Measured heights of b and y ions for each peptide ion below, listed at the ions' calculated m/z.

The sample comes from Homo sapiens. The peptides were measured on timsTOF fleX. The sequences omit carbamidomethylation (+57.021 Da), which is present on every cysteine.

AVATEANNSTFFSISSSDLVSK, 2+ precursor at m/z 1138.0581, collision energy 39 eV
959.443(100) b10+
234.145(89) y2+
561.324(78) y5+
1022.536(67) y10+
735.388(62) y7+
822.420(60) y8+
935.504(56) y9+
657.320(54) b7+
472.240(34) b5+
771.363(25) b8+
1253.580(18) b12+

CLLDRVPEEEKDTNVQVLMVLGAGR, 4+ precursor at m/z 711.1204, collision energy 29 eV
360.199(100) y4+
473.283(92) y5+
572.352(78) y6+
703.392(77) y7+
352.200(54) y7++
408.742(43) y8++
816.476(37) y8+
1013.499(30) b17++
1070.041(30) b18++
963.965(27) b16++
658.334(27) b5+
1185.096(26) b20++
1135.561(23) b19++
850.401(22) b14++
757.403(20) b6+
899.936(13) b15++
915.544(11) y9+
1043.603(10) y10+
274.122(10) b2+
1241.583(4) b10+

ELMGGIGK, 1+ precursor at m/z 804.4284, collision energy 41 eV
431.261(100) y5+
562.302(76) y6+
374.240(75) y4+
488.217(58) b5+
601.301(54) b6+

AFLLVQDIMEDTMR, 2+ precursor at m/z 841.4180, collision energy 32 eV
522.234(100) y4+
900.519(100) b8+
651.277(84) y5+
544.349(78) b5+
1237.555(77) y10+
332.197(76) b3+
306.159(66) y2+
1350.639(64) y11+
445.281(60) b4+
782.317(54) y6+
1010.428(50) y8+
1463.723(38) y12+
672.408(37) b6+
1138.487(29) y9+
1031.559(22) b9+
787.435(11) b7+
895.401(11) y7+

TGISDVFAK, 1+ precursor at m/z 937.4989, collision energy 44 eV
365.218(100) y3+
464.287(34) y4+
573.288(34) b6+
720.356(33) b7+
474.219(29) b5+
791.393(27) b8+
579.314(26) y5+
666.346(22) y6+
836.451(12) y8+

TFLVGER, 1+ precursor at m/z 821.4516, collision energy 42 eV
460.251(100) y4+
249.123(68) b2+
573.336(61) y5+
362.207(49) b3+
461.276(36) b4+

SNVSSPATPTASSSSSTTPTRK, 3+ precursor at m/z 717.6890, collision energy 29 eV
925.958(100) y19++
388.183(90) b4+
301.151(83) b3+
838.926(78) y17++
882.442(71) y18++
975.492(63) y20++
501.314(49) y4+
790.442(42) y7+
1209.607(28) y12+
1650.745(9) b18+

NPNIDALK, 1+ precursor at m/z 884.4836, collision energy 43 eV
559.345(100) y5+
212.103(97) b2+
673.388(97) y6+
738.378(83) b7+
625.294(76) b6+
770.441(51) y7+

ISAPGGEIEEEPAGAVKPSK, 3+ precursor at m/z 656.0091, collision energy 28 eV
847.933(100) y17++
926.968(39) y19++
427.758(36) y9++
492.280(25) y10++
621.322(25) y12++
883.452(24) y18++
686.420(22) y7+
854.425(21) b9+
854.509(21) y9+
459.293(17) y4+
742.386(17) y14++
770.896(17) y15++
315.203(17) y6++
483.256(16) b6+
799.407(14) y16++
331.198(13) y3+
272.160(12) b3+
983.468(11) b10+
677.864(10) y13++
629.398(10) y6+
556.801(9) y11++
612.299(9) b7+
426.235(9) b5+
757.457(9) y8+
558.361(7) y5+
1354.721(7) y13+
983.552(6) y10+
818.415(6) b17++
1241.637(6) y12+
725.383(5) b8+
234.145(3) y2+
1112.511(3) b11+
369.213(2) b4+
1112.595(2) y11+

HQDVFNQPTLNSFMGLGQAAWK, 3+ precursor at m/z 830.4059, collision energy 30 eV
869.390(100) b7+
711.864(97) y13++
534.249(88) b9++
830.383(84) b14++
915.436(66) b16++
660.346(61) y6+
810.914(61) y15++
1043.494(58) b19++
830.452(55) y8+
381.152(53) b3+
764.863(53) b13++
961.492(53) y9+
404.229(48) y3+
773.430(48) y7+
1294.617(47) b11+
603.325(44) y5+
1108.561(42) y10+
741.331(41) b6+
333.192(41) y2+
1381.650(40) b12+
627.289(39) b5+
1180.575(36) b10+
480.220(35) b4+
1007.976(35) b18++
1067.490(27) b9+
1309.636(26) y12+
1528.718(9) b13+
691.328(9) b12++

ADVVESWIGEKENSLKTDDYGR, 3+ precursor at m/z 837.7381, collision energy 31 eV
484.246(100) y8++
1059.005(95) b19++
395.204(90) y3+
999.482(90) y17++
862.926(82) y15++
1064.003(78) y18++
806.384(70) y14++
1113.537(70) y19++
726.305(69) y6+
1168.559(60) y10+
1054.516(46) y9+
787.362(41) b7+
286.140(35) b3+